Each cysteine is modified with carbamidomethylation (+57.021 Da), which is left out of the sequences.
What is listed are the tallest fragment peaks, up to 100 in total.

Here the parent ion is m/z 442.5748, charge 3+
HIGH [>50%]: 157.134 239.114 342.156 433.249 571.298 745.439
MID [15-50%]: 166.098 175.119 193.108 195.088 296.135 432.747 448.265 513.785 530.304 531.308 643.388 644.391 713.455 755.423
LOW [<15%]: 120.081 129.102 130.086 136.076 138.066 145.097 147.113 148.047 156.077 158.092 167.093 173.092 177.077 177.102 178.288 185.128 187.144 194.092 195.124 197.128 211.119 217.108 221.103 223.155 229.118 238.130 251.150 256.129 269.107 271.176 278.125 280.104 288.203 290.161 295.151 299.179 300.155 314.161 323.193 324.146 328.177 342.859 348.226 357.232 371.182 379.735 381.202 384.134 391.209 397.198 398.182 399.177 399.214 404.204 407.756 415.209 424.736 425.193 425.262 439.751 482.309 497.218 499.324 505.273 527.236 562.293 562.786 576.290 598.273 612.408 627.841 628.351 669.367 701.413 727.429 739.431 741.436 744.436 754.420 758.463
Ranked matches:
1) AIDMHISNLRR - 99%
Mods: none | Precursor error: -0.6 ppm | Organism: Escherichia coli | Observed mass: 1324.703 Da
Ion assignments: 571.298 y9 2+, 157.134 a2, 175.119 y1, 513.785 y8 2+, 448.265 y7 2+, 384.134 int. DMH, 379.735 y6 2+, 439.751 y7-NH3 2+, 627.841 y10 2+, 562.786 y9-NH3 2+, 628.351 y5-NH3, 158.092 y1-NH3, 300.155 b3, 741.436 y6-NH3, 185.128 b2, 562.293 y9-H2O 2+, 323.193 y5 2+, 381.202 y9 3+, 758.463 y6, 505.273 y8-NH3 2+, 497.218 int. IDMH, 342.859 y8 3+

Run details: The sample analysed here came from Escherichia coli. The study develops and validates false-discovery-rate estimation for protein-protein interactions identified by crosslinking mass spectrometry in E. coli. In this dataset, complexes affinity-purified from E. coli K12 strains with endogenously SPA-tagged RpoB, NusG or YacL were crosslinked with the photoactivatable crosslinker sulfo-SDA. Crosslinked peptides were separated by size exclusion and acquired per fraction in duplicate injections to map the binding site of YacL on RNA polymerase. Sample details: run type: fraction series; strain: K12; material: affinity pull-down eluate from cell lysate; genotype: SPA-tagged rpoB; treatment: anti-FLAG pull-down, bait RpoB; extract: sulfo-SDA crosslinked tryptic peptides, peptide size exclusion fraction; fraction: SEC fraction 11. Protease used: trypsin. Instrument = Orbitrap Fusion Lumos.